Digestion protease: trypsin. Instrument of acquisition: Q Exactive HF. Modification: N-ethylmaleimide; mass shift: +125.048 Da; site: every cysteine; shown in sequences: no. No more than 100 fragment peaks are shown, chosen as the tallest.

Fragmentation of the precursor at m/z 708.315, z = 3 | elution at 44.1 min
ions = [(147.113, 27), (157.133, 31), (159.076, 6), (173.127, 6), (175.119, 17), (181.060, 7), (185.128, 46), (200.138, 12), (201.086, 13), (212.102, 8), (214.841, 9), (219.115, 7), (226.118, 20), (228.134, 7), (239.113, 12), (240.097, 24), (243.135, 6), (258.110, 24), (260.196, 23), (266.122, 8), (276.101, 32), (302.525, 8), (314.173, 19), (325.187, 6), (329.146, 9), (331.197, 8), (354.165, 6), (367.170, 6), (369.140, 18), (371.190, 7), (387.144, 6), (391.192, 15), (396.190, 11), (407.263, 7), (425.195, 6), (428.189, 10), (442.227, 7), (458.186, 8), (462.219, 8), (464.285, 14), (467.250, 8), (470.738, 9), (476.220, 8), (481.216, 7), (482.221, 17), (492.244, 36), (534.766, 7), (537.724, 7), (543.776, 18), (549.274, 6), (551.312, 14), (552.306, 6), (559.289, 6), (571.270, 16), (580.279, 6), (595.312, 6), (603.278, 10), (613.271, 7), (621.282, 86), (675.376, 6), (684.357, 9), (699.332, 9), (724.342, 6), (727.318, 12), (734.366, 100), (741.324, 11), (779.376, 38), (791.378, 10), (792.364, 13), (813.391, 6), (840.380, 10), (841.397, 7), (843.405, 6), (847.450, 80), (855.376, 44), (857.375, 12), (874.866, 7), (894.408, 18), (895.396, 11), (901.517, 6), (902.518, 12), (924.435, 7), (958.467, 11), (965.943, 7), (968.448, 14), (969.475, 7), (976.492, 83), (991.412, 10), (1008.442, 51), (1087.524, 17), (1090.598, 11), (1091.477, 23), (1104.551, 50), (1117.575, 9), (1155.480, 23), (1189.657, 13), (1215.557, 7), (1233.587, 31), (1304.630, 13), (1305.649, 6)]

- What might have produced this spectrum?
  GAM(ox)VTHQNIM(ox)NDCSGFIK
Certainty: confident, 99%

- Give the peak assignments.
  y1 147.113, y2 260.196, y3 407.263, y4 464.285, y5 551.312, y6 779.376, y7 894.408, y8 1008.442, y9 1155.480, y15++ 924.435, b3 276.101, b5 476.220, b6 613.271, b7 741.324, b8 855.376, b8++ 428.189, b9 968.448, y8-NH3 991.412, y9-CH4SO 1091.477, b3-CH4SO 212.102, b6-CH4SO 549.274, b8-CH4SO 791.378, int THQ 367.170, int THQN 481.216

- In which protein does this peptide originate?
  Long-chain-fatty-acid--CoA ligase 1 (Acsl1, P18163), residues 286 to 303.

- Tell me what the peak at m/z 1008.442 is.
  It is y8 at m/z 1008.442: the last 8 residues (NDCSGFIK), charge 1+.

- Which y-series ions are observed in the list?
  y1, y2, y3, y4, y5, y6, y7, y8, y9 and y15.